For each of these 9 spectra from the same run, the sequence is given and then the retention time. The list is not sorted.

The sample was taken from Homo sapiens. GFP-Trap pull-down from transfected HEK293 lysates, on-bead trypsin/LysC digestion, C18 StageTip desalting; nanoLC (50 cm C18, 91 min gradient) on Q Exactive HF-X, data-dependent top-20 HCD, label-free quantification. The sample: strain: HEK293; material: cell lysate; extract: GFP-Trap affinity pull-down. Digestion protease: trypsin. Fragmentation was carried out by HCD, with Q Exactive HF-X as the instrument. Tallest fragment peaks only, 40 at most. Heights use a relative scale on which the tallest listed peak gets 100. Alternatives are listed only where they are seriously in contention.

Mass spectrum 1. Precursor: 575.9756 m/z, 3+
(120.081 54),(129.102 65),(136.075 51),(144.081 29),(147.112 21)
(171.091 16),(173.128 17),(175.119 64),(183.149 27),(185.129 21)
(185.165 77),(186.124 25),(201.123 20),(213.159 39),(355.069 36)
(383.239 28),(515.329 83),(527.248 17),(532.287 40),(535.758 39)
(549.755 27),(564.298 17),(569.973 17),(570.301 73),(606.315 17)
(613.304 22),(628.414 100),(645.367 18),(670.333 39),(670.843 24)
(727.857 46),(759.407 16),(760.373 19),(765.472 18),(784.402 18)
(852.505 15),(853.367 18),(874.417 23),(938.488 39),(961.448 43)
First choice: NVRDQFNSHIQLVR, 0.99
Ion assignments:
175.119  y(1) +R
515.329  y(4) +QLV
628.414  y(5) +I
765.472  y(6) +H
383.239  y(6) 2+
852.505  y(7) +S
613.304  b(5)
760.373  b(6) +F
874.417  b(7) +N
961.448  b(8) +S
549.755  b(9) 2+ +H
670.333  b(11) 2+ +IQ
186.124  a(2)
569.973  precursor-H2O 3+
570.301  precursor-NH3 3+
185.165  int LV-CO
213.159  int LV
120.081  imm(F)
Recorded at 42.0 min

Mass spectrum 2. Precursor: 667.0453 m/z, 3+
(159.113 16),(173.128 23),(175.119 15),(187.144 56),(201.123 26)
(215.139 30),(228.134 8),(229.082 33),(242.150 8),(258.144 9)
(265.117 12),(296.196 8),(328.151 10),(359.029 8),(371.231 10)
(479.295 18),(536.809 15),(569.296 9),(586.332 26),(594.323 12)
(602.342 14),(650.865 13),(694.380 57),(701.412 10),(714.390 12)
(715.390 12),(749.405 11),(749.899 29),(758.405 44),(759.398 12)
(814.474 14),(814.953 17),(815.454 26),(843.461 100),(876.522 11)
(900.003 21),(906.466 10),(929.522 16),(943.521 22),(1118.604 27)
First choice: LSIGLQSLDDTELRLLGR, 0.99
Ion assignments:
175.119  y(1) +R
479.295  y(8) 2+
536.809  y(9) 2+ +D
594.323  y(10) 2+ +D
650.865  y(11) 2+ +L
694.380  y(12) 2+ +S
758.405  y(13) 2+ +Q
814.953  y(14) 2+ +L
843.461  y(15) 2+ +G
900.003  y(16) 2+ +I
943.521  y(17) 2+ +S
201.123  b(2) +LS
371.231  b(4) +IG
749.405  y(13)-H2O 2+
749.899  y(13)-NH3 2+
296.196  b(3)-H2O
173.128  a(2)
242.150  int LQ
258.144  int SIG
815.454  y(14) 2+ M+1
Recorded at 85.2 min

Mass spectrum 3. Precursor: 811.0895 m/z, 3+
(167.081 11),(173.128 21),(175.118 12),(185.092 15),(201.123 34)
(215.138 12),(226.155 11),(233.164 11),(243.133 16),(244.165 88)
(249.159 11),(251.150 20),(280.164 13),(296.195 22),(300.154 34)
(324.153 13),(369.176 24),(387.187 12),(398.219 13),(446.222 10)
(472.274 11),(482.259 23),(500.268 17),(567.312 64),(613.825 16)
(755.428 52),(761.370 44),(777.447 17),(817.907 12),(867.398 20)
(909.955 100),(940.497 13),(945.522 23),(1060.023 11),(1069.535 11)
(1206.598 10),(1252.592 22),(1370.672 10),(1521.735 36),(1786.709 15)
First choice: LSLEGLPSLPSMHEYPLPPEPK, 0.99
Ion assignments:
244.165  y(2) +PK
567.312  y(5) +PPE
777.447  y(7) +PL
940.497  y(8) +Y
1069.535  y(9) +E
1206.598  y(10) +H
1521.735  y(13) +PSM
761.370  y(13) 2+
817.907  y(14) 2+ +L
909.955  y(16) 2+ +PS
201.123  b(2) +LS
500.268  b(5) +LEG
226.155  y(2)-H2O
296.195  b(3)-H2O
482.259  b(5)-H2O
173.128  a(2)
472.274  a(5)
167.081  int PS-H2O
185.092  int PS
215.138  int LE-CO
243.133  int LE
300.154  int LEG
324.153  int PPE
387.187  int SLEG
Recorded at 81.9 min

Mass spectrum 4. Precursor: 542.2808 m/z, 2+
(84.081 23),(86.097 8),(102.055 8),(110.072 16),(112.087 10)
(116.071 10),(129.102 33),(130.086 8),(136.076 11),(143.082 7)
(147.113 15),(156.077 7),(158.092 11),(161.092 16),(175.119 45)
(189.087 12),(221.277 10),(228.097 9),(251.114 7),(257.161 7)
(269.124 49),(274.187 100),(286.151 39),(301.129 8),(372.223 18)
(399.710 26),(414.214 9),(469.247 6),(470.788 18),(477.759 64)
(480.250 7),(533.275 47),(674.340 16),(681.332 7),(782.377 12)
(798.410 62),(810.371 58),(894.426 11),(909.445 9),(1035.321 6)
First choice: ERPSGGPEVR, 0.99
Ion assignments:
175.119  y(1) +R
274.187  y(2) +V
798.410  y(8)
399.710  y(8) 2+
477.759  y(9) 2+ +R
286.151  b(2) +ER
681.332  b(7)
810.371  b(8) +E
909.445  b(9) +V
158.092  y(1)-NH3
257.161  y(2)-NH3
469.247  y(9)-NH3 2+
269.124  b(2)-NH3
102.055  a(1)
782.377  a(8)
533.275  precursor-H2O 2+
112.087  imm(R-NH3)
Recorded at 18.0 min

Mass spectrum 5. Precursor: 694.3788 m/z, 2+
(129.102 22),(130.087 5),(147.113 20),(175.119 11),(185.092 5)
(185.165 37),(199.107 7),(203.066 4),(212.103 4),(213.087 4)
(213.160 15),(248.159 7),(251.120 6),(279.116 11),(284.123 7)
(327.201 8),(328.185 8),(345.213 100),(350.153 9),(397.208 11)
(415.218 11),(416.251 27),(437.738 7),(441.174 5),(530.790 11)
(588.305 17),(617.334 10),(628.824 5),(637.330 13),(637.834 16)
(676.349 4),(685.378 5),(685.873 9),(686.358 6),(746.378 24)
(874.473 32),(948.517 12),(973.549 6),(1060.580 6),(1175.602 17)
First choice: LVDSVKENAGTVR, 0.99
Ion assignments:
175.119  y(1) +R
617.334  y(6)
746.378  y(7) +E
874.473  y(8) +K
437.738  y(8) 2+
973.549  y(9) +V
1060.580  y(10) +S
530.790  y(10) 2+
1175.602  y(11) +D
588.305  y(11) 2+
637.834  y(12) 2+ +V
213.160  b(2) +LV
328.185  b(3) +D
415.218  b(4) +S
628.824  y(12)-H2O 2+
397.208  b(4)-H2O
185.165  a(2)
685.378  precursor-H2O 2+
685.873  precursor-NH3 2+
203.066  int DS
Recorded at 26.5 min

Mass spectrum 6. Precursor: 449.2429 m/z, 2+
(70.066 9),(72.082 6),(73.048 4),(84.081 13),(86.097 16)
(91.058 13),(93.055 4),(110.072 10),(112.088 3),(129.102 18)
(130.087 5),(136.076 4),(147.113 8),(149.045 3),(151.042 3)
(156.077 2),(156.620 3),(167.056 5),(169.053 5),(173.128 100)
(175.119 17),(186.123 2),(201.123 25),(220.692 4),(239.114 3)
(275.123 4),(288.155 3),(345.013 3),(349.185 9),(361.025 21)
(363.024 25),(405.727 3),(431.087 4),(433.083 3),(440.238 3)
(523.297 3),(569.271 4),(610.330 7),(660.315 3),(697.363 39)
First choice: SLSSYRGK, 0.98
Ion assignments:
147.113  y(1) +K
523.297  y(4) +YRG
610.330  y(5) +S
697.363  y(6) +S
349.185  y(6) 2+
405.727  y(7) 2+ +L
201.123  b(2) +SL
288.155  b(3) +S
129.102  y(1)-H2O
130.087  y(1)-NH3
186.123  y(2)-H2O
173.128  a(2)
440.238  precursor-H2O 2+
84.081  imm(K-NH3)
86.097  imm(L/I)
112.088  imm(R-NH3)
136.076  imm(Y)
Recorded at 17.7 min

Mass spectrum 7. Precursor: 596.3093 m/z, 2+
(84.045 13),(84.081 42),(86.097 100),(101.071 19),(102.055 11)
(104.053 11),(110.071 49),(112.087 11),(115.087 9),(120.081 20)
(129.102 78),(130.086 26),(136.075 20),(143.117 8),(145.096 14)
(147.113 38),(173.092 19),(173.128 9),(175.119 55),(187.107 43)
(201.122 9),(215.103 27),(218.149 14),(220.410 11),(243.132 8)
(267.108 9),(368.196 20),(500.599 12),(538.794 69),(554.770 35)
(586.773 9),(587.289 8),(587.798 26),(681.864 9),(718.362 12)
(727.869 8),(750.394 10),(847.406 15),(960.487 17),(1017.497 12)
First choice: DVLEREFQR, 0.98
Ion assignments:
175.119  y(1) +R
368.196  y(5) 2+
538.794  y(8) 2+ +VLE
215.103  b(2) +DV
1017.497  b(8)
718.362  y(5)-NH3
847.406  y(6)-NH3
960.487  y(7)-NH3
187.107  a(2)
587.798  precursor-NH3 2+
243.132  int LE
84.045  imm(E-H2O)
86.097  imm(L/I)
101.071  imm(Q)
102.055  imm(E)
112.087  imm(R-NH3)
120.081  imm(F)
Recorded at 39.0 min

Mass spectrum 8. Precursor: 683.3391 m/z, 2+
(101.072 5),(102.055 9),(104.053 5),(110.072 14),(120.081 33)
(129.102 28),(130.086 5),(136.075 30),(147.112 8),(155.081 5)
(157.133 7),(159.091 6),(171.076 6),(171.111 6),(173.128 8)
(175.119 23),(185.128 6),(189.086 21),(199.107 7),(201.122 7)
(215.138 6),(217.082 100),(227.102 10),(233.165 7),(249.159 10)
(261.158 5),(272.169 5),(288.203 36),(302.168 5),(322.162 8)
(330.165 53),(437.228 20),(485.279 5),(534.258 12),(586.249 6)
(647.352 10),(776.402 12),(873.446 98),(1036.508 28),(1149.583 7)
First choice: SEIYPELMDLR, 0.99
Ion assignments:
175.119  y(1) +R
288.203  y(2) +L
647.352  y(5) +LMD
776.402  y(6) +E
873.446  y(7) +P
437.228  y(7) 2+
1036.508  y(8) +Y
1149.583  y(9) +I
217.082  b(2) +SE
330.165  b(3) +I
189.086  a(2)
302.168  a(3)
199.107  int PE-CO
227.102  int PE
586.249  int PELMD
102.055  imm(E)
104.053  imm(M)
136.075  imm(Y)
Recorded at 73.5 min

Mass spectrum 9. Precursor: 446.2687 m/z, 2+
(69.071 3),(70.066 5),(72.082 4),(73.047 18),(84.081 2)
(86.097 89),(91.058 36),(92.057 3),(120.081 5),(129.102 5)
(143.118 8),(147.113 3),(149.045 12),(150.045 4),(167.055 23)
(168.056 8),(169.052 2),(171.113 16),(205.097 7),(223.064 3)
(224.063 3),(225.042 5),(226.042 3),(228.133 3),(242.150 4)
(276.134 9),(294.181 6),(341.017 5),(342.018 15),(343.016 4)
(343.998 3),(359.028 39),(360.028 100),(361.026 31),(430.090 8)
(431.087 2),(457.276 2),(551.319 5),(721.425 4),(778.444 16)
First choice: IGGISGIFK, 0.99
Ion assignments:
147.113  y(1) +K
294.181  y(2) +F
551.319  y(5) +SGI
721.425  y(7) +GI
778.444  y(8) +G
171.113  b(2) +IG
228.133  b(3) +G
129.102  y(1)-H2O
143.118  a(2)
84.081  imm(K-NH3)
86.097  imm(L/I)
120.081  imm(F)
Recorded at 58.0 min